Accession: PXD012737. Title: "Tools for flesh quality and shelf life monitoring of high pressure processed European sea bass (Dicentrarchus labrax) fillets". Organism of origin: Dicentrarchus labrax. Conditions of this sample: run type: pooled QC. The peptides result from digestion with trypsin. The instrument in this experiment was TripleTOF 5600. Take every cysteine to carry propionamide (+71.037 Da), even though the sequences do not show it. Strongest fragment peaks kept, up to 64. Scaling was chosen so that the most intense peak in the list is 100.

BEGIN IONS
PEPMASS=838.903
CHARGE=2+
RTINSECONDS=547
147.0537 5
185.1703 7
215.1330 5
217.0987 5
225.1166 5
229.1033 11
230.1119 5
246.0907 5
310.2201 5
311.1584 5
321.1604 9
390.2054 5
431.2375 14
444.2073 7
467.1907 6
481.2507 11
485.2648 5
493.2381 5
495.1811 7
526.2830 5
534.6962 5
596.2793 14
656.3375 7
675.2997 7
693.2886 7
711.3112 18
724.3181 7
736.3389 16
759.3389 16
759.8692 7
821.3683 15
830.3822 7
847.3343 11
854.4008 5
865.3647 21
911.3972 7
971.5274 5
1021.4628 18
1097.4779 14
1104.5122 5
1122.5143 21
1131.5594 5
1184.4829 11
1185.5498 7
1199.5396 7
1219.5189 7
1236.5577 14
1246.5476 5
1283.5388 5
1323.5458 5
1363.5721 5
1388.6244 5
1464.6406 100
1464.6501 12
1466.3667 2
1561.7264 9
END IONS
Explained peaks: 321.1604 is y2; 493.2381 is y4; 736.3389 is y7; 865.3647 is y8; 1021.4628 is y10; 1122.5143 is y11; 1236.5577 is y12; 1464.6501 is y14; 656.3375 is b6; 1104.5122 is y11-H2O; 1219.5189 is y12-NH3; 675.2997 is y13-H2O(2+); 724.3181 is y14-NH3(2+); 830.3822 is p-NH3(2+)
Peptide call: VLPMNTGVEGGETACK (prob. 99%)
Elemental formula: C69H117N19O25S2
Calculated monoisotopic mass: 1675.7909 Da
Share of listed intensity explained: 28%
Bonds covered: 8 of 15
Taxon: Dicentrarchus labrax
Observed mass: 1675.791 Da